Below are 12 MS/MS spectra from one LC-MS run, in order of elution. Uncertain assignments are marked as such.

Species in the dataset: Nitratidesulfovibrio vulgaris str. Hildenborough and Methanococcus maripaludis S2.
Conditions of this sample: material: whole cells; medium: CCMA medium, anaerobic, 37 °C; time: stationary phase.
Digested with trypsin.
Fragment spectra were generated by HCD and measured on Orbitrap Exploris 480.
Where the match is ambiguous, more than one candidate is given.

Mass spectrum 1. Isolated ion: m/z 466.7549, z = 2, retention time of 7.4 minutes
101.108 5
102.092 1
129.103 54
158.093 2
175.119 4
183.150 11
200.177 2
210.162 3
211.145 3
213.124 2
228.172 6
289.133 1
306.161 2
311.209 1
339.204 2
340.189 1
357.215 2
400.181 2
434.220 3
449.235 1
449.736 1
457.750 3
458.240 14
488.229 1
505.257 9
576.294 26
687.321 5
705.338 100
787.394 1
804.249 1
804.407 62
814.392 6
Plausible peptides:
- KVEAAQMR, 99%
Elemental formula: C38H69N13O12S
What each peak is: y1 at 175.119, y2 at 306.161, y3 at 434.220, y4 at 505.257, y5 at 576.294, y6 at 705.338, y7 at 804.407, b2 at 228.172, b3 at 357.215, y1-NH3 at 158.093, y2-NH3 at 289.133, y4-NH3 at 488.229, y6-H2O at 687.321, b2-H2O at 210.162, b2-NH3 at 211.145, b3-H2O at 339.204, b3-NH3 at 340.189, a1 at 101.108, a2 at 200.177, precursor-H2O++ at 457.750, precursor-NH3++ at 458.240, internal-EAAQ at 400.181

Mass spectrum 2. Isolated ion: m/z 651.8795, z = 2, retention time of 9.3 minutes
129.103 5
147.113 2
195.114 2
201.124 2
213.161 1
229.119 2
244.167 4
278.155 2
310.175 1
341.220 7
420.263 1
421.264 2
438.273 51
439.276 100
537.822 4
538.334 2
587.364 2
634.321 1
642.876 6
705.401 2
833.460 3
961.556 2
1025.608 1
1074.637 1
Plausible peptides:
- EVLKQKAEVMK, 90%
Elemental formula: C57H103N15O17S
What each peak is: y1 at 147.113, y2 at 278.155, y6 at 705.401, y7 at 833.460, y8 at 961.556, y9 at 1074.637, y9++ at 537.822, y10++ at 587.364, b2 at 229.119, b9 at 1025.608, y1-H2O at 129.103, a2 at 201.124, precursor-H2O++ at 642.876

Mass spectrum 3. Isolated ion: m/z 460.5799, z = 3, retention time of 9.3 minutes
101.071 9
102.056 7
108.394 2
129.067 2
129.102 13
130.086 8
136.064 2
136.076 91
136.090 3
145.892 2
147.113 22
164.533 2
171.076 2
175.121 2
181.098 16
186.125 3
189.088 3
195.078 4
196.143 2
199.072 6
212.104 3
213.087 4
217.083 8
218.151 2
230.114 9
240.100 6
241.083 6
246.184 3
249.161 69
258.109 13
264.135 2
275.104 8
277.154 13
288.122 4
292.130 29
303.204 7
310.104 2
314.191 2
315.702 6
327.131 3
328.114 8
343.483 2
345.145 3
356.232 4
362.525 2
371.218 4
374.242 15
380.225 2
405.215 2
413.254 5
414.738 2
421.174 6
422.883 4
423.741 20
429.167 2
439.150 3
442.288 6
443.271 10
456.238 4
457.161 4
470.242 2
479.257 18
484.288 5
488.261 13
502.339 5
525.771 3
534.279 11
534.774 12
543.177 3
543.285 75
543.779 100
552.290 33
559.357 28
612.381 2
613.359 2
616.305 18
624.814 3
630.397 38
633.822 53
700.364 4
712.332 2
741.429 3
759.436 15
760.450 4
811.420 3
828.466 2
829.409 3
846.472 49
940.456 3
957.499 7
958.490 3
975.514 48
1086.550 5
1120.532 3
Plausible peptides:
- IYQESEAGKAGVK, 99%
Elemental formula: C60H98N16O21
What each peak is: y1 at 147.113, y2 at 246.184, y3 at 303.204, y4 at 374.242, y5 at 502.339, y6 at 559.357, y7 at 630.397, y7++ at 315.702, y8 at 759.436, y8++ at 380.225, y9 at 846.472, y9++ at 423.741, y10 at 975.514, y10++ at 488.261, y11++ at 552.290, y12++ at 633.822, y12+++ at 422.883, b2 at 277.154, b3 at 405.215, y1-H2O at 129.102, y1-NH3 at 130.086, y4-H2O at 356.232, y8-H2O at 741.429, y8-H2O++ at 371.218, y9-H2O at 828.466, y9-H2O++ at 414.738, y10-H2O at 957.499, y10-NH3 at 958.490, y10-H2O++ at 479.257, y11-NH3 at 1086.550, y11-H2O++ at 543.285, y11-NH3++ at 543.779, y12-H2O++ at 624.814, a2 at 249.161, internal-AG at 129.067, internal-GK at 186.125, internal-ES-CO at 189.088, internal-ES-H2O at 199.072, internal-ES at 217.083, internal-QE-CO at 230.114, internal-QE-H2O at 240.100, internal-QE at 258.109, internal-YQ-CO at 264.135, internal-SEA at 288.122, internal-YQ at 292.130, internal-QES-H2O at 327.131, internal-QES at 345.145, internal-YQE at 421.174, imm(Q) at 101.071, imm(E) at 102.056, imm(Y) at 136.076

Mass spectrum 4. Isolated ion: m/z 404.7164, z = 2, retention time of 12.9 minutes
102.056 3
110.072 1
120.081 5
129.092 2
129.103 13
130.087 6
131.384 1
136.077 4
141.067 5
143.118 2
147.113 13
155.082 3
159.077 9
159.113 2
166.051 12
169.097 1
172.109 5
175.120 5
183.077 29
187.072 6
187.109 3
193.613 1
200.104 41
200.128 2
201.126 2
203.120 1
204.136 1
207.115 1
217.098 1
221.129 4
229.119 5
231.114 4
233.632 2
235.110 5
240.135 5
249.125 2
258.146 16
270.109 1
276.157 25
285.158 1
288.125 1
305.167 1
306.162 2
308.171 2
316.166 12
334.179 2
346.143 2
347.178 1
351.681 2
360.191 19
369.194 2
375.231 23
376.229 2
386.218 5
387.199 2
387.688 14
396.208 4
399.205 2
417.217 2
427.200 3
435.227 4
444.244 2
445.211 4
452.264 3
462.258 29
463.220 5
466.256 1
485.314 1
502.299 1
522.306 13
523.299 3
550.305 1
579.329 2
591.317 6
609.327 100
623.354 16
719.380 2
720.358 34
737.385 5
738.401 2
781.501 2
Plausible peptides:
- AQFSVEK, 99%
Elemental formula: C36H57N9O12
What each peak is: y1 at 147.113, y2 at 276.157, y4 at 462.258, y5 at 609.327, y5++ at 305.167, y6 at 737.385, y6++ at 369.194, b2 at 200.104, y1-H2O at 129.103, y1-NH3 at 130.087, y2-H2O at 258.146, y4-H2O at 444.244, y5-H2O at 591.317, y6-H2O at 719.380, y6-NH3 at 720.358, y6-H2O++ at 360.191, b2-NH3 at 183.077, a2 at 172.109, internal-SV-CO at 159.113, internal-SV-H2O at 169.097, internal-SV at 187.109, internal-VE-CO at 201.126, internal-FS-CO at 207.115, internal-FS-H2O at 217.098, internal-VE at 229.119, internal-FS at 235.110, internal-FSV-H2O at 316.166, internal-FSV at 334.179, internal-FSVE at 463.220, imm(E) at 102.056, imm(F) at 120.081

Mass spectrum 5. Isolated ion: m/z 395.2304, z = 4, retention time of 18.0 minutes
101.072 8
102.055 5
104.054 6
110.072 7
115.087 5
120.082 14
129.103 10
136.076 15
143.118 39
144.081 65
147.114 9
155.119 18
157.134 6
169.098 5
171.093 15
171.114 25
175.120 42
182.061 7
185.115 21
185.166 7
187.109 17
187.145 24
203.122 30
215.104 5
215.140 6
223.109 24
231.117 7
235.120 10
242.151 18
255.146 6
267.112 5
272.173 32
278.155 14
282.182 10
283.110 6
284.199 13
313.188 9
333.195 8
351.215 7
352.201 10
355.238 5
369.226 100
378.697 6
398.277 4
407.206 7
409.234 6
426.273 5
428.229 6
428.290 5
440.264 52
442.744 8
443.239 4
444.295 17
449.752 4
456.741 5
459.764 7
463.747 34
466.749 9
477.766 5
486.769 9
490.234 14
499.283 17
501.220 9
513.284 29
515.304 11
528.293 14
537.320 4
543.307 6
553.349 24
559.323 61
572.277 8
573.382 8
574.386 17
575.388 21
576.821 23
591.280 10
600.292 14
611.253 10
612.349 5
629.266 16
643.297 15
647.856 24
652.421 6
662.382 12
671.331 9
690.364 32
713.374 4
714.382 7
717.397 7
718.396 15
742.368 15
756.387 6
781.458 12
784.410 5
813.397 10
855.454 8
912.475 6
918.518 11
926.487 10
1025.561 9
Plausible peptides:
- LGLAAPHHEVLAPPR, 99%
Elemental formula: C72H116N22O18
What each peak is: y1 at 175.120, y2 at 272.173, y3 at 369.226, y3++ at 185.115, y4 at 440.264, y5 at 553.349, y6 at 652.421, y7 at 781.458, y8 at 918.518, y8++ at 459.764, y9++ at 528.293, y10++ at 576.821, y12++ at 647.856, b2 at 171.114, b3 at 284.199, b4 at 355.238, b5 at 426.273, b9 at 926.487, b9++ at 463.747, b10 at 1025.561, b10++ at 513.284, y2-NH3 at 255.146, y3-H2O at 351.215, y3-NH3 at 352.201, a2 at 143.118, a5 at 398.277, internal-GLA at 242.151, internal-LAP at 282.182, internal-GLAA at 313.188, internal-PHHE at 501.220, internal-PHHEV at 600.292, internal-PHHEVL at 713.374, imm(E) at 102.055, imm(H) at 110.072

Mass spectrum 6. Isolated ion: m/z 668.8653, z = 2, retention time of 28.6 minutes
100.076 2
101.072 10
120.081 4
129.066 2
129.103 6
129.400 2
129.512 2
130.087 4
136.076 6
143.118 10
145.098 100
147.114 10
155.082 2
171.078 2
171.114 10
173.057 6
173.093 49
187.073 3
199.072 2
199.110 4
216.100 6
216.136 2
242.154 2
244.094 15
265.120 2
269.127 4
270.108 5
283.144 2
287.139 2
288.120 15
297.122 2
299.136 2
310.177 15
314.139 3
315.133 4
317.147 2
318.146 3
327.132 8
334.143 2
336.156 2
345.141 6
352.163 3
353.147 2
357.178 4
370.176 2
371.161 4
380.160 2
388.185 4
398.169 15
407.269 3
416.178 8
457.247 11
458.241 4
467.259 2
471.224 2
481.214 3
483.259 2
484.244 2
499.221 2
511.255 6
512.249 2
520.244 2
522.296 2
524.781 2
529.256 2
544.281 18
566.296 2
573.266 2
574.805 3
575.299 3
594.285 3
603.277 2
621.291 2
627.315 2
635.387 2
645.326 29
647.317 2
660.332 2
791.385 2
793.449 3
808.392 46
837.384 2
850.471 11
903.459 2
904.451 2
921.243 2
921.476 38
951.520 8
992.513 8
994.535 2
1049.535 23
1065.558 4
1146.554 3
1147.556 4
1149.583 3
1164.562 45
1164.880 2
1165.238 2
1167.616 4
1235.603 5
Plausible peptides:
- AVTNTGGTIDFLK, 90%
Elemental formula: C59H97N15O20
What each peak is: y1 at 147.114, y3 at 407.269, y4 at 522.296, y5 at 635.387, y7 at 793.449, y8 at 850.471, y9 at 951.520, y10 at 1065.558, b2 at 171.114, b6 at 544.281, y1-H2O at 129.103, y1-NH3 at 130.087, y9-H2O++ at 467.259, y11-NH3 at 1149.583, y11-H2O++ at 574.805, y11-NH3++ at 575.299, a2 at 143.118, imm(F) at 120.081
Probably co-isolated: TADGALYTSFYK, charge 2, m/z 668.83; its peaks: b2 at 173.093, b3 at 288.120, y2 at 310.177, b4 at 345.141, b5 at 416.178, y3 at 457.247, y5 at 645.326, y6 at 808.392, y7 at 921.476, y8 at 992.513, y9 at 1049.535, y10 at 1164.562, y11 at 1235.603

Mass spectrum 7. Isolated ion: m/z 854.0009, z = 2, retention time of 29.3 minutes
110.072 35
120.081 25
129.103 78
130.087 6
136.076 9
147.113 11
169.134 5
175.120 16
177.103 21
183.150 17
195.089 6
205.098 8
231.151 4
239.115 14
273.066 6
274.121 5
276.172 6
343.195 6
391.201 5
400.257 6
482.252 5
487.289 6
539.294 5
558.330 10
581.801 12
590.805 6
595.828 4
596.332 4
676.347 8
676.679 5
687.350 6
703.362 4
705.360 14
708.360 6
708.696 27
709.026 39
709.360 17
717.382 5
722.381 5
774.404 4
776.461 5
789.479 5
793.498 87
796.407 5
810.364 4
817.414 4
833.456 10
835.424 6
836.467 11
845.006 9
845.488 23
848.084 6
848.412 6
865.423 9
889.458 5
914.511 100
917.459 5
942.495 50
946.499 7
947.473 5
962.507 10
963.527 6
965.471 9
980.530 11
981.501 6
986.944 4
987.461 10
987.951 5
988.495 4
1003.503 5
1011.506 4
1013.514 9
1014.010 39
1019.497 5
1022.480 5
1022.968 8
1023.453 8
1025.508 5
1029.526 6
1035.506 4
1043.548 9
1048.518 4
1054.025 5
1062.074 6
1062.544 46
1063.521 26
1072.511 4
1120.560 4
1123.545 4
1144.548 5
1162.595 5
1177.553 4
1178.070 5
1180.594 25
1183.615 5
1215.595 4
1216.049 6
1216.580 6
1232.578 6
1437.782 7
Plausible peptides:
- RLPVVLDPVGAGASSLR, 90%
Elemental formula: C75H131N23O22
What each peak is: y1 at 175.120, y10 at 914.511, y11 at 1029.526, b7 at 793.498, precursor-H2O++ at 845.006, precursor-NH3++ at 845.488

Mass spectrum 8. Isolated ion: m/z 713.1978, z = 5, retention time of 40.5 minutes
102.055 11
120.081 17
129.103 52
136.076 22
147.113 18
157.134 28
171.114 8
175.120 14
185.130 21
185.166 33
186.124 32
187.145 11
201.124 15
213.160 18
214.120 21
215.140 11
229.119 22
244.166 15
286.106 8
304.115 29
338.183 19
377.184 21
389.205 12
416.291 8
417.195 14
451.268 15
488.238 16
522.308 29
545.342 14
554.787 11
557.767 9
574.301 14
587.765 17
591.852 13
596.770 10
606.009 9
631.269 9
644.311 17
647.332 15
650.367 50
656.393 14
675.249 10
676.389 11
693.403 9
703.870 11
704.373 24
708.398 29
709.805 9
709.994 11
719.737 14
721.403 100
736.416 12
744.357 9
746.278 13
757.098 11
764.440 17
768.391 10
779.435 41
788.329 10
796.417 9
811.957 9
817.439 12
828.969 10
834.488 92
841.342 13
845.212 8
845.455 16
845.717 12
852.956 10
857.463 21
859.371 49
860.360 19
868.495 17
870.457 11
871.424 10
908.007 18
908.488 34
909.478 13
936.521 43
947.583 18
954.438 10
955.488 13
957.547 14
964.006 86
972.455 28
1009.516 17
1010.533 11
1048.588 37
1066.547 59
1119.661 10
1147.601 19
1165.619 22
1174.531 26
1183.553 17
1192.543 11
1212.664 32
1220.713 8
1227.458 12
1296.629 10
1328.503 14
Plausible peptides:
- AIEKVHDSLDNALELVSAGKSVDEIAAQLKLER, 90%
Elemental formula: C154H261N43O53
What each peak is: y1 at 175.120, y4 at 545.342, y13++ at 736.416, y15++ at 828.969, y17++ at 908.007, y18++ at 957.547, y19+++ at 676.389, y21+++ at 757.098, b2 at 185.130, b10++ at 554.787, b12++ at 647.332, b13++ at 703.870, b14++ at 768.391, b17-NH3++ at 909.478, a2 at 157.134, imm(E) at 102.055
Probably co-isolated: TSDIAGDGTTTATILAQAIYR, charge 3, m/z 713.70; its peaks: b3 at 304.115, y2 at 338.183, y3 at 451.268, b5 at 488.238, y4 at 522.308, y5 at 650.367, y6 at 721.403, y7 at 834.488, y10 at 1119.661, b13 at 1192.543

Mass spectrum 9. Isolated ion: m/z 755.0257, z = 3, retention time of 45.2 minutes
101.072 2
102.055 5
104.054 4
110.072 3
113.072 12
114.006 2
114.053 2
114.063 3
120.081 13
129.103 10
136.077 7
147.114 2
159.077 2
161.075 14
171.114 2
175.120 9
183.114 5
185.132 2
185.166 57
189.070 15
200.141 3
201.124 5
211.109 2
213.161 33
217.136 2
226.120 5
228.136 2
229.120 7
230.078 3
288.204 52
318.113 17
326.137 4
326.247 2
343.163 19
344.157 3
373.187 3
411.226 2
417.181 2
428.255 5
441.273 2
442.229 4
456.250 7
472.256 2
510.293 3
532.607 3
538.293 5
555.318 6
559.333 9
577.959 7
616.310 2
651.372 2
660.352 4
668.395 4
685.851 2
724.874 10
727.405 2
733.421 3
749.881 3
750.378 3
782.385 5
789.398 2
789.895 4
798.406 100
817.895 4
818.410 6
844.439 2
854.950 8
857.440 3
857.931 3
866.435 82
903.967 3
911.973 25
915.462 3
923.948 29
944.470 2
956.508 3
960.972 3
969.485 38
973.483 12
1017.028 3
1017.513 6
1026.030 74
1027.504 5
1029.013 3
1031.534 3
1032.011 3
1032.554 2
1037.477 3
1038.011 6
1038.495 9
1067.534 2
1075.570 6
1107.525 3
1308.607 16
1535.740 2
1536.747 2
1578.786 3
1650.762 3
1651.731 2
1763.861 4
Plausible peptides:
- GMEVDPADETMAGLLAEAMRR, 90%
Elemental formula: C92H155N27O33S3
What each peak is: y1 at 175.120, y12++ at 660.352, y13++ at 724.874, y14++ at 782.385, y16++ at 866.435, y17++ at 923.948, y18++ at 973.483, y19++ at 1038.011, b2 at 189.070, b3 at 318.113, b4 at 417.181, a2 at 161.075, imm(E) at 102.055, imm(M) at 104.054

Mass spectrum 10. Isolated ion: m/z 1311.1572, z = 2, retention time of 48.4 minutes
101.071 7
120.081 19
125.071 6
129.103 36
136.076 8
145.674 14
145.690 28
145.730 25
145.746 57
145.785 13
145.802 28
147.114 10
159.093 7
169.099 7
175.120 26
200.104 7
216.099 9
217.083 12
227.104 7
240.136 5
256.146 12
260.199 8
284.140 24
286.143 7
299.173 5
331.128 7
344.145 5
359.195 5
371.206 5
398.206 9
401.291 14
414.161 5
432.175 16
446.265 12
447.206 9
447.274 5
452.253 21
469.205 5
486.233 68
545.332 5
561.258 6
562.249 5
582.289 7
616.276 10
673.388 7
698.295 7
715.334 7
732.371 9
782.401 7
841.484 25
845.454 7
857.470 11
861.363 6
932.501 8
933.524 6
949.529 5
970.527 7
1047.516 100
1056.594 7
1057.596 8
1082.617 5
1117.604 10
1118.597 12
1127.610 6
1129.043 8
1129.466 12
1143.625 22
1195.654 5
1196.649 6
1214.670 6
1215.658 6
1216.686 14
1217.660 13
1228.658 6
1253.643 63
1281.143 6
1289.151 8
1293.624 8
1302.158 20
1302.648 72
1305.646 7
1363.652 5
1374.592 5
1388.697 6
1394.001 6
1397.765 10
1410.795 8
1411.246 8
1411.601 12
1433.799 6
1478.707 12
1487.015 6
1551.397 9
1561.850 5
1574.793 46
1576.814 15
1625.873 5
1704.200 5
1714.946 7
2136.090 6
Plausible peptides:
- DRVDFVISDWNMPNMTGIELLR, 99%
Elemental formula: C115H181N31O35S2
What each peak is: y1 at 175.120, y3 at 401.291, y10 at 1143.625, y12 at 1388.697, y13 at 1574.793, y18 at 2136.090, y21++ at 1253.643, b3 at 371.206, b4 at 486.233, b6 at 732.371, b7 at 845.454, b9 at 1047.516, b4-NH3 at 469.205, b5-NH3 at 616.276, precursor-H2O++ at 1302.158, precursor-NH3++ at 1302.648, internal-WNM at 432.175, imm(F) at 120.081, imm(W) at 159.093

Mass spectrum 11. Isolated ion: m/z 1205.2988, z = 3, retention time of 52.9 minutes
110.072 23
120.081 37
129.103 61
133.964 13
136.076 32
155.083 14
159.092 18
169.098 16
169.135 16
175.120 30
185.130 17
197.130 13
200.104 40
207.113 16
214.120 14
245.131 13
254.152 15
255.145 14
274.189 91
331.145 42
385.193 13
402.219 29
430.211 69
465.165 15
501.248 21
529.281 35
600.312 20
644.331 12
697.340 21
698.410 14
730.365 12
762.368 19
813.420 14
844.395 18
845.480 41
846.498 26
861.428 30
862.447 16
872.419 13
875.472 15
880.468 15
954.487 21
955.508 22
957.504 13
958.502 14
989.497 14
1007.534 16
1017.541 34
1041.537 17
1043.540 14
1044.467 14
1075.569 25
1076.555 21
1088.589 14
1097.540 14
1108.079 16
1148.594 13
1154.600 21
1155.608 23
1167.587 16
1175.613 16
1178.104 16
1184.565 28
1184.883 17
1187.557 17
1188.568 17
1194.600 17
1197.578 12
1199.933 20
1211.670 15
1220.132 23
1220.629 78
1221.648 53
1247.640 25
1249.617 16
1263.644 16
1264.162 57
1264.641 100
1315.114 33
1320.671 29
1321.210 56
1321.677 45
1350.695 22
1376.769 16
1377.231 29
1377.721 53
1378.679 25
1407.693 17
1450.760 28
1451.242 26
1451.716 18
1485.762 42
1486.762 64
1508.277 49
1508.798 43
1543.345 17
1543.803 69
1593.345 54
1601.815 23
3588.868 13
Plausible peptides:
- AGAMVVADFLLSPEAQTAKLDPANWGDFPVLDVR, 55%
- AGAMVVANFLLSPEAQTAKLDPANWGDFPVLDVR isolated at M+1, 30%
The fragments do not clearly separate these candidates.
What each peak is, taking the likeliest candidate: y1 at 175.120, y2 at 274.189, y6 at 698.410, y7 at 845.480, y9 at 1017.541, y13 at 1485.762, y22++ at 1220.132, y23++ at 1263.644, b3 at 200.104, b4 at 331.145, b5 at 430.211, b6 at 529.281, b7 at 600.312, b11 at 1088.589, b12 at 1175.613, b20++ at 1007.534, b8-H2O at 697.340, b9-H2O at 844.395, b10-H2O at 957.504, a5 at 402.219, imm(F) at 120.081, imm(W) at 159.092, b10-H2O M+1 at 958.502, y13 M+1 at 1486.762

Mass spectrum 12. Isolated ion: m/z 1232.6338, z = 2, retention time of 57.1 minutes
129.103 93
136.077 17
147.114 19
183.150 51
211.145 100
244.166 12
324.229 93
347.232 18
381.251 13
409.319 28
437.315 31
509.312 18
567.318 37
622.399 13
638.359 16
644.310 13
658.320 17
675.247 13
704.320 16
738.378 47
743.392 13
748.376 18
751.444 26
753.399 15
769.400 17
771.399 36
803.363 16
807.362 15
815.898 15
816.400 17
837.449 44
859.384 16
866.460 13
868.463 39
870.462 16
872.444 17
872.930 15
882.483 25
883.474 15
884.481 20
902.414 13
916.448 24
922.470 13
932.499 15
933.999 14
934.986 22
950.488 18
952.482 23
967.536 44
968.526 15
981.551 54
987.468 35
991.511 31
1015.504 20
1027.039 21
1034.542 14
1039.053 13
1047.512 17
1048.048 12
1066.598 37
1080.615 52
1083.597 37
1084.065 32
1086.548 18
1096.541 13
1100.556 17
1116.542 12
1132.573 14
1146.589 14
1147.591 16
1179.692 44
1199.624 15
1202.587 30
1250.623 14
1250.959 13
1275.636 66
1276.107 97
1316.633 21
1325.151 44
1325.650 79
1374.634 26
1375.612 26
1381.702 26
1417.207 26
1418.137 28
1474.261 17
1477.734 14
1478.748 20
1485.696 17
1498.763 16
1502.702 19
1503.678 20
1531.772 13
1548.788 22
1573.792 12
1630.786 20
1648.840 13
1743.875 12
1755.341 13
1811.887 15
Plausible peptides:
- ALDTTSDLVASMIVDALGEMGNLK, 90%
Elemental formula: C104H178N26O38S2
What each peak is: y1 at 147.114, y7 at 748.376, y9 at 932.499, y10 at 1047.512, y11 at 1146.589, y14 at 1477.734, y15 at 1548.788, b7 at 704.320, b9 at 916.448, y1-H2O at 129.103, y15-NH3 at 1531.772, y16-NH3 at 1630.786, y16-NH3++ at 815.898, y17-NH3 at 1743.875, y17-NH3++ at 872.444, y16-NH3++ M+1 at 816.400, y11 M+1 at 1147.591, y14 M+1 at 1478.748